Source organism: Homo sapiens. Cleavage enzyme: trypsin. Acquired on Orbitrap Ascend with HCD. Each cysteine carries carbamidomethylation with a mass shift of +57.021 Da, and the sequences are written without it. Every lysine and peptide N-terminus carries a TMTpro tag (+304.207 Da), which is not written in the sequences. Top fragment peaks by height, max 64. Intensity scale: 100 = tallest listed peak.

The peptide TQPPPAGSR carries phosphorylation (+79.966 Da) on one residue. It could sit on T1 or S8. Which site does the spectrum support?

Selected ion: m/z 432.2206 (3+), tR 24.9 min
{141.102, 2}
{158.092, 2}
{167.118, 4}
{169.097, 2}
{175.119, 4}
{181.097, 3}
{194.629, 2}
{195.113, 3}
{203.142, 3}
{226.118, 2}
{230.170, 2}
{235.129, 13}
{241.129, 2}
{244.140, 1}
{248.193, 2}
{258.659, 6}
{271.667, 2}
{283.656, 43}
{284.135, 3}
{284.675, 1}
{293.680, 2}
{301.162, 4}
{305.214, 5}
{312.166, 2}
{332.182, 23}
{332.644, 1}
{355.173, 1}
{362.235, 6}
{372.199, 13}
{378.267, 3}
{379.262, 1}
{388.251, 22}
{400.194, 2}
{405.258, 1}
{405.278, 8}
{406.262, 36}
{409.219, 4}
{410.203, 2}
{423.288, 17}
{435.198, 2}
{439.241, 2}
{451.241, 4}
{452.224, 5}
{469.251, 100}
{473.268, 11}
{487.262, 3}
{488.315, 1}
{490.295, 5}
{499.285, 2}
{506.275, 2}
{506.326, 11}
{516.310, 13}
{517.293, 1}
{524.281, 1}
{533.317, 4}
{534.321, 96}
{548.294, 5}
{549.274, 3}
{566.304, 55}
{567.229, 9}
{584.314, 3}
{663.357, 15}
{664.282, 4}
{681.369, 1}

Compatible with b1 at 406.262, b2 at 534.321 and y5 at 567.229: S8. Not compatible: T1. Assigned site S8: TQPPPAGS(ph)R.

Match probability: 99%
Assignments:
PA-28 internal 141.102
y1-17 158.092
PP-28 internal 167.118
PA internal 169.097
y1 175.119
PP internal 195.113
QP internal 226.118
y5-98^2 235.129
y2-98 244.140
y6-98^2 283.656
y3-98 301.162
tag ion 305.214
y7-98^2 332.182
y6^2 332.644
y4-98 372.199
a1 378.267
b1 406.262
y5-98 469.251
a2 506.326
b2-18 516.310
b2-17 517.293
b2 534.321
y6-98 566.304
y5 567.229
y7-98 663.357
y6 664.282